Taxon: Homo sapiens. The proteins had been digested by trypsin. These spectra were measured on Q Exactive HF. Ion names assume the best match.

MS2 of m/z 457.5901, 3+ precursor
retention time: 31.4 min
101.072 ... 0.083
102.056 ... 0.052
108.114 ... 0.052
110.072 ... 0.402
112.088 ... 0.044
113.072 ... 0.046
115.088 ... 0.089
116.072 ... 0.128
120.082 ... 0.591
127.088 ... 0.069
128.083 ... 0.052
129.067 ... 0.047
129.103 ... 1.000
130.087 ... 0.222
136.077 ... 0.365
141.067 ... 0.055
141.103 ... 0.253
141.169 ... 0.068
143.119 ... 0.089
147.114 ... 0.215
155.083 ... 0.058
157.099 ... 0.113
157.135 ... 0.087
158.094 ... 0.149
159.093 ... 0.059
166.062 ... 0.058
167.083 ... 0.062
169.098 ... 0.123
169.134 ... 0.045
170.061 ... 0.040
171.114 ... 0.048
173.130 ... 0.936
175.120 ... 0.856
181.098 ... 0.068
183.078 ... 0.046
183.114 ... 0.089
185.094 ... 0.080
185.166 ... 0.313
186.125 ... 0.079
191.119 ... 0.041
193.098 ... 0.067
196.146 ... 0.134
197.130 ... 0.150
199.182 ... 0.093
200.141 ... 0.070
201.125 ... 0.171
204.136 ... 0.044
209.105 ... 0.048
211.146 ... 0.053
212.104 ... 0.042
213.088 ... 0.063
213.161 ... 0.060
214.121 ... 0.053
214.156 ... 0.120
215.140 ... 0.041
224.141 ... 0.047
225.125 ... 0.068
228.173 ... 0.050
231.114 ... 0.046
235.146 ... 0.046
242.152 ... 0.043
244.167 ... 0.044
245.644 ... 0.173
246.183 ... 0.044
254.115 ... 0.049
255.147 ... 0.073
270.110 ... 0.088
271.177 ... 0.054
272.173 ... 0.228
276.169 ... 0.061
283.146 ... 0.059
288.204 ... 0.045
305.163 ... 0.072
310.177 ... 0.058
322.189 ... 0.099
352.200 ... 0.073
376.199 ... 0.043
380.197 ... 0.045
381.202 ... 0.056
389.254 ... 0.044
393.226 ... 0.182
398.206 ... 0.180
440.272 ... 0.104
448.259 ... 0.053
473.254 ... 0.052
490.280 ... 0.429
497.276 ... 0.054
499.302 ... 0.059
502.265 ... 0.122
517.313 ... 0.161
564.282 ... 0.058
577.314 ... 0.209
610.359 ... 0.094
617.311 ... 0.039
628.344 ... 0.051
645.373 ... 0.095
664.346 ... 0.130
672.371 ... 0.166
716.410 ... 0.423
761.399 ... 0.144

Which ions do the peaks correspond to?
175.12 = y1 | 322.19 = y2 | 393.23 = y3 | 490.28 = y4 | 245.64 = y4++ | 577.31 = y5 | 664.35 = y6 | 761.40 = y7 | 381.20 = y7++ | 213.16 = b2 | 610.36 = b6 | 158.09 = y1-NH3 | 305.16 = y2-NH3 | 376.20 = y3-NH3 | 473.25 = y4-NH3 | 185.17 = a2 | 270.11 = int(GPD) | 398.21 = int(KGPD) | 112.09 = immonium R-NH3 | 120.08 = immonium F

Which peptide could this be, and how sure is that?
1. LVKGPDPSSPAFR, 99%

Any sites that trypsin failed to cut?
The missed-cleavage count is 1, with no cut after K3.